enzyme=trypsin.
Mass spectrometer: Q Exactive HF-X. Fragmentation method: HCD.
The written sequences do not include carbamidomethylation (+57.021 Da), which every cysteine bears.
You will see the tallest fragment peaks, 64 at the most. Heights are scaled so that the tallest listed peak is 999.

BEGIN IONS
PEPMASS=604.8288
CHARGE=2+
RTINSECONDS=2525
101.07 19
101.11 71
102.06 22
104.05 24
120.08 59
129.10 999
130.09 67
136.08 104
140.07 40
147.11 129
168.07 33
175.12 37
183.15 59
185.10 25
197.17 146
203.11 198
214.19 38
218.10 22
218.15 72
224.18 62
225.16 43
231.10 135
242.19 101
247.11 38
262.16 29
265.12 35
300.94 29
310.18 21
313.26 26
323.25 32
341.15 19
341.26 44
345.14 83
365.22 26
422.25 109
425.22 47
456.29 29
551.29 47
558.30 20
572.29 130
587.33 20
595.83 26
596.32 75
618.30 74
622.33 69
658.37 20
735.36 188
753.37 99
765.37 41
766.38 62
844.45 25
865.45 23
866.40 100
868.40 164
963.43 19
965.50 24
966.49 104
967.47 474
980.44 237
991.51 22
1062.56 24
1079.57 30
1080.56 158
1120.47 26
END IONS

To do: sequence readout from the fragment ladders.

The precursor is at m/z 604.8288, its charge is 2+, and its neutral mass is 1207.643 Da.

y ions read from the C-terminal end; the starting point is water plus a proton (19.018):
y1 147.11: +128.09 = K
y2 218.15: +71.04 = A
y3 365.22: +147.07 = F
y4 422.25: +57.03 = G
y5 551.29: +129.04 = E
y6 622.33: +71.04 = A
y7 753.37: +131.04 = M
y8 868.40: +115.03 = D
y9 967.47: +99.07 = V
y10 1080.56: +113.09 = L/I
The whole peptide (MH+) lies 128.09 above the last y ion, matching K

The b ions, taken from the N-terminus, build up from a proton (1.007):
b2 242.19: +241.18 = maybe K + L/I; order not shown
b3 341.26: +99.07 = V
b4 456.29: +115.03 = D
b5 587.33: +131.04 = M
b6 658.37: +71.04 = A
b(n) 991.51: +333.14 = maybe F + W; order not shown
MH+ less water exceeds the last b ion by 199.13, corresponding to maybe A + K; order not shown

The spectrum matches KIVDMAEGFAK, whose calculated mass is 1207.627 Da. Telling L from I takes more than these masses.

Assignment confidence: confident, 99%
Peak identities: 101.11 -> a1, 102.06 -> Imm-E, 104.05 -> Imm-M, 120.08 -> Imm-F, 129.10 -> y1-H2O, 130.09 -> y1-NH3, 147.11 -> y1, 214.19 -> a2, 218.15 -> y2, 224.18 -> b2-H2O, 225.16 -> b2-NH3, 242.19 -> b2, 313.26 -> a3, 323.25 -> b3-H2O, 341.26 -> b3, 365.22 -> y3, 422.25 -> y4, 456.29 -> b4, 551.29 -> y5, 587.33 -> b5, 596.32 -> p-NH3(2+), 622.33 -> y6, 658.37 -> b6, 735.36 -> y7-H2O, 753.37 -> y7, 868.40 -> y8, 967.47 -> y9, 991.51 -> b9, 1080.56 -> y10